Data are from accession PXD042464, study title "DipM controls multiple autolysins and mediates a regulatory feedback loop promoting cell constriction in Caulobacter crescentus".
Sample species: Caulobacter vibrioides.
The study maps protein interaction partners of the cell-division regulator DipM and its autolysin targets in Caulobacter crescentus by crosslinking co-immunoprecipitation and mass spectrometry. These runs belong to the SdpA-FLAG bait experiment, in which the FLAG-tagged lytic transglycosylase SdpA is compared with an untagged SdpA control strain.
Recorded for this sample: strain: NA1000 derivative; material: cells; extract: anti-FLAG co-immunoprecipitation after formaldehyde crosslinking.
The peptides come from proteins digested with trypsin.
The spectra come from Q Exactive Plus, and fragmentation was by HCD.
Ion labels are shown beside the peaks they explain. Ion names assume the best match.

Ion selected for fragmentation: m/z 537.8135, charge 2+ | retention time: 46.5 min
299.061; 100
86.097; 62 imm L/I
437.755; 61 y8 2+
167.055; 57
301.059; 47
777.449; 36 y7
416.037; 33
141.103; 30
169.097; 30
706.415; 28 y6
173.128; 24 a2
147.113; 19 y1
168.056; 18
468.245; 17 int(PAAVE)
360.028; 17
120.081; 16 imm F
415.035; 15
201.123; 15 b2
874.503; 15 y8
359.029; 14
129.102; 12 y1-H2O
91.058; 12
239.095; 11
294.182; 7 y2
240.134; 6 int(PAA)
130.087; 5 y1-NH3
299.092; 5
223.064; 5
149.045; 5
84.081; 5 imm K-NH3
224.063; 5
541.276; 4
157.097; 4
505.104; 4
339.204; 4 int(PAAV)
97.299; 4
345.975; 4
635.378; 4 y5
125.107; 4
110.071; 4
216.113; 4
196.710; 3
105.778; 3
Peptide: LSPAAVEIFK (99%)
Modified residues: none; Calculated monoisotopic mass: 1073.6121 Da; Precursor error: +0.3 ppm; Matched intensity: 43%; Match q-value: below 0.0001; Measured neutral mass: 1073.612 Da; Residues the ladder does not order: L1-S2, V6-I8